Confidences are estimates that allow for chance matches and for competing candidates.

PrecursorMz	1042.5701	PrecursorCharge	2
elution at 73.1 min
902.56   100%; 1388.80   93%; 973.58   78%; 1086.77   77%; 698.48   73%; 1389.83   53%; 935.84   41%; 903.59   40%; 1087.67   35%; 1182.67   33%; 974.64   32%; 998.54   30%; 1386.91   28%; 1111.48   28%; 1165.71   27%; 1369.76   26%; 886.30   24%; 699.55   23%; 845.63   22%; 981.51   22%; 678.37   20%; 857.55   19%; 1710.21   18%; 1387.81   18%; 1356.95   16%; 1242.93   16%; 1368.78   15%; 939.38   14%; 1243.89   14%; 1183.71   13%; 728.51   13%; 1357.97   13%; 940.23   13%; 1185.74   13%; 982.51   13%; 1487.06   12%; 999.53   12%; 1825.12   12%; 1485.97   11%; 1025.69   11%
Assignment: GLEDALENGVLAGFPLIDIK - 0.99
PTMs: none
Theoretical neutral mass: 2083.1201 Da
Mass error: +2.6 ppm
Bonds covered: 11 of 19
Taxon: Bacillus subtilis
Ion assignments: 698.48 y6, 699.55 y6+i, 728.51 b7, 845.63 y7, 902.56 y8, 903.59 y8+i, 973.58 y9, 974.64 y9+i, 981.51 b10-NH3, 982.51 b10-NH3+i, 998.54 b10, 999.53 b10+i, 1086.77 y10, 1087.67 y10+i, 1111.48 b11, 1165.71 b12-NH3, 1182.67 b12, 1183.71 b12+i, 1185.74 y11, 1242.93 y12, 1243.89 y12+i, 1356.95 y13, 1357.97 y13+i, 1368.78 b14-H2O, 1369.76 b14-NH3, 1386.91 b14, 1387.81 b14+i, 1485.97 y14, 1487.06 y14+i, 1710.21 b17, 1825.12 b18

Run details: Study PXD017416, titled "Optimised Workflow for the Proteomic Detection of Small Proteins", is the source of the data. Derived from Bacillus subtilis subsp. subtilis str. 168. Recorded for this sample: strain: 168 trp+; material: cells (intracellular proteins); extract: Lys-C digest; method: LTQ Orbitrap Elite, CID. The data were collected using CID fragmentation. The fragment scans are low resolution (about ±0.5 m/z).